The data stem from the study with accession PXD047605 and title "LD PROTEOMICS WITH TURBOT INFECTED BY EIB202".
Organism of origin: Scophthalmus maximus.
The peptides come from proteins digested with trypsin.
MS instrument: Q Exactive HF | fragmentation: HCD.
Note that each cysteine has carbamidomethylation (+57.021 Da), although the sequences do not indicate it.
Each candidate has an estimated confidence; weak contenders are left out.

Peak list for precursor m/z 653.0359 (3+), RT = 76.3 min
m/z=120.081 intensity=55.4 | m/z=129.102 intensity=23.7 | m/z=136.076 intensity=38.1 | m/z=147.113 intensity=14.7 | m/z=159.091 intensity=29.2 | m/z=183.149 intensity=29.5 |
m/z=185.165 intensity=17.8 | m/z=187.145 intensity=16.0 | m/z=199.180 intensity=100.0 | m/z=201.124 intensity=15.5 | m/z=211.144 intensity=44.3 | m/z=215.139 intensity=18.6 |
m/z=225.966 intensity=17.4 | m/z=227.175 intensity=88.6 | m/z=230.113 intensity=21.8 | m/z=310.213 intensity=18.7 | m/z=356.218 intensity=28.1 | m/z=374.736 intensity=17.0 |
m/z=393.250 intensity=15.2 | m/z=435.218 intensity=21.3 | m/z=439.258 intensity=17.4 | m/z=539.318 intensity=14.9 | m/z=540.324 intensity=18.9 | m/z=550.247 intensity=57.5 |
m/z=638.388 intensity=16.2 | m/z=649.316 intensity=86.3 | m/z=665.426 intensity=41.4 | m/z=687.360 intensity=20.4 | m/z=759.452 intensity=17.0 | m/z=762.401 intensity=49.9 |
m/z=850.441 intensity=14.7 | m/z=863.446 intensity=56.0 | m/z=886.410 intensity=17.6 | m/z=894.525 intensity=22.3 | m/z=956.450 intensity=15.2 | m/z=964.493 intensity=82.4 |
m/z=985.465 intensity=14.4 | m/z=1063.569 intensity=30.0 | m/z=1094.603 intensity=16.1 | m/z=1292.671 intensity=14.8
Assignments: y1 +K = 147.113, y4 +SSN = 435.218, y5 +N(deam) = 550.247, y6 +V = 649.316, y7 +L = 762.401, y8 +T = 863.446, y9 +T = 964.493, y10 +V = 1063.569, y12 +TQ = 1292.671, b2 +LL = 227.175, b3 +E = 356.218, b6 +PLV = 665.426, b8 +TQ = 894.525, y1-H2O = 129.102, a2 = 199.180, internal PL-CO = 183.149, internal TL-CO = 187.145, internal VT = 201.124, internal PL = 211.144, internal TL = 215.139, internal TQ = 230.113, internal PLV = 310.213, internal EPLV = 439.258, internal PLVTQ = 539.318, internal PLVTQV = 638.388
Top hit: LLEPLVTQVTTLVN(deam)SSNK
Estimated confidence: 95%
Calculated mass: 1956.0779 Da | Mass error: +4.1 ppm | Matched intensity: 74% | Bond coverage: 11 of 17 | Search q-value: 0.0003 | Precursor neutral mass: 1956.086 Da